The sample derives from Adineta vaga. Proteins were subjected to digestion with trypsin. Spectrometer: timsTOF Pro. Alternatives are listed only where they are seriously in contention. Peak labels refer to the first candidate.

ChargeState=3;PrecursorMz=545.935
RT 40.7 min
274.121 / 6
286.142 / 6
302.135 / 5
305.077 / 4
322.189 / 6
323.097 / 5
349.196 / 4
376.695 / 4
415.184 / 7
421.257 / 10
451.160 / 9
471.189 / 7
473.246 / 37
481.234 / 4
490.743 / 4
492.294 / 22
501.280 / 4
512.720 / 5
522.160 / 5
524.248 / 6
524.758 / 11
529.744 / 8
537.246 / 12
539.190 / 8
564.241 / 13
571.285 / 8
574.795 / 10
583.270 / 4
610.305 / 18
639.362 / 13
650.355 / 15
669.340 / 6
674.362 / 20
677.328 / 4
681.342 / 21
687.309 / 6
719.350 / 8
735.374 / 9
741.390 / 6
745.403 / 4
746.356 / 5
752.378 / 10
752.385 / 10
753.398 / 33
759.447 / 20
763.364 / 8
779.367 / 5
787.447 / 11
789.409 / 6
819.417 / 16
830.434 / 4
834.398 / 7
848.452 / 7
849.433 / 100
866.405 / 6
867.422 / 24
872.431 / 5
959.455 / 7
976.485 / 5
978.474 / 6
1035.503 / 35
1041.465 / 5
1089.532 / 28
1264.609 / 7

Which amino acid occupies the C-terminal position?
That is arginine (R).

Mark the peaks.
473.246,y4
610.305,y5
681.342,y6
752.378,y7
376.695,y7^2
849.433,y8
978.474,y9
1035.503,y10
574.795,y11^2
274.121,b2
866.405,b8-H2O
286.142,int DLG
302.135,int SVD
415.184,int DLGE

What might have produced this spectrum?
WSVDLGEPAAHPNSR
Certainty: very strong

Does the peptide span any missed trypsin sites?
No missed cleavages.

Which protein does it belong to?
phosphoenolpyruvate carboxykinase (GTP) (EDS130_LOCUS3805, A0A814P4H0, Adineta ricciae), residues 402 to 416 (shared; other genes: 19).